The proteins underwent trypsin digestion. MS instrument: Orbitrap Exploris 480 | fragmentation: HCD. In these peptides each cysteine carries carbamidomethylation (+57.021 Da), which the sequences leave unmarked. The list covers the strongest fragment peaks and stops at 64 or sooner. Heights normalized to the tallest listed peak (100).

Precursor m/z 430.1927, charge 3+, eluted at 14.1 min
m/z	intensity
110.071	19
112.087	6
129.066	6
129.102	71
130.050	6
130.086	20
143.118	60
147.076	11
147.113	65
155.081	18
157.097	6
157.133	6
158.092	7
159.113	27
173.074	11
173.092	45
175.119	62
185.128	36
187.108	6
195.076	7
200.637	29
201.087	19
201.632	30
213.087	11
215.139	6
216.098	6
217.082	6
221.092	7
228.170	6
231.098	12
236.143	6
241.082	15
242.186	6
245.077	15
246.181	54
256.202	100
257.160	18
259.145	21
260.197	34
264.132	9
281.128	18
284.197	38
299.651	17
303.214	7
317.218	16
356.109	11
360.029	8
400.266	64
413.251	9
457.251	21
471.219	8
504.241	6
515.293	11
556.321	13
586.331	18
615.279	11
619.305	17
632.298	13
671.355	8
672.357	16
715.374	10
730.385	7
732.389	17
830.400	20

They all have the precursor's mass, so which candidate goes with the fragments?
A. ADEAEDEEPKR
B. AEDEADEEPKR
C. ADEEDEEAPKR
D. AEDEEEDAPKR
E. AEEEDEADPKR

E. Ion types: b and y; matched: 4 for A, 5 for B, 4 for C, 7 for D and 9 for E.

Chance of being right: 99%
Assignments: {"y1": 175.119, "y2": 303.214, "y3": 400.266, "y3(2+)": 200.637, "y4": 515.293, "y5": 586.331, "y6": 715.374, "y7": 830.400, "b2": 201.087, "y1-NH3": 158.092, "y8-H2O(2+)": 471.219, "a2": 173.092, "Imm-R-NH3": 112.087}